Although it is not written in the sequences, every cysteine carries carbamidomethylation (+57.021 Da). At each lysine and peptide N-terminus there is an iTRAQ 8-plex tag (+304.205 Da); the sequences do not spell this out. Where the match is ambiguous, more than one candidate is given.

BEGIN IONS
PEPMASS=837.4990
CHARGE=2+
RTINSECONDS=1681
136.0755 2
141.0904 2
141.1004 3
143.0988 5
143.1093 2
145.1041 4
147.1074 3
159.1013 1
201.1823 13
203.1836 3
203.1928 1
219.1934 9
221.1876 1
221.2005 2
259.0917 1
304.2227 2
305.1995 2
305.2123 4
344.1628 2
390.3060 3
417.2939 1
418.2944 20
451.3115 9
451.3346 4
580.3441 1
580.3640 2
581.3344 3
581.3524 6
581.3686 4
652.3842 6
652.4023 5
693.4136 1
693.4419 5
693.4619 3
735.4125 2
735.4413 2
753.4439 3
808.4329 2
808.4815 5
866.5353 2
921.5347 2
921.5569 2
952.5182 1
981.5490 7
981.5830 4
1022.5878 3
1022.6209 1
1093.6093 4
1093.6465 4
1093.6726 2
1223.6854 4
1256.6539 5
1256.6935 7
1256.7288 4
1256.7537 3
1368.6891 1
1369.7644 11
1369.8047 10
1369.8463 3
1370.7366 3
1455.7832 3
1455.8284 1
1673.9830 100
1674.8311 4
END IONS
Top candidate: LYATIDLEK (0.99)
Modified residues: only the fixed ones; Chemical formula: C63[13C]14H128N16[15N]2O22; Mass error: -1.6 ppm; Matched intensity: 57%; Bond coverage: 8 of 8; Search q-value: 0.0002; Neutral mass: 1672.983 Da; Residues the ladder does not order: none
Fragment annotation: y(1) +K (451.31); y(2) +E (580.36); y(3) +L (693.44); y(4) +D (808.48); y(5) +I (921.56); y(6) +T (1022.59); y(7) +A (1093.65); y(8) +Y (1256.69); b(1) +L (418.29); b(2) +Y (581.35); b(3) +A (652.40); b(4) +T (753.44); b(5) +I (866.54); b(6) +D (981.55); b(8) +LE (1223.69); b(4)-H2O (735.44); a(1) (390.31); parent (1673.98); immonium Y (136.08); intact tag (305.21)

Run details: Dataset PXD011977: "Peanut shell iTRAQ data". Derived from Arachis hypogaea. iTRAQ-labelled peptides pooled, fractionated by high-pH (pH 9.8) reversed-phase HPLC on a Prominence system, fractions analysed on a TripleTOF 5600. Conditions of this sample: run type: fraction series; material: shell; extract: high-pH reversed-phase peptide fraction; itraq channels: mixed treatment conditions. Cleaved with trypsin. The peptides were measured on TripleTOF 5600.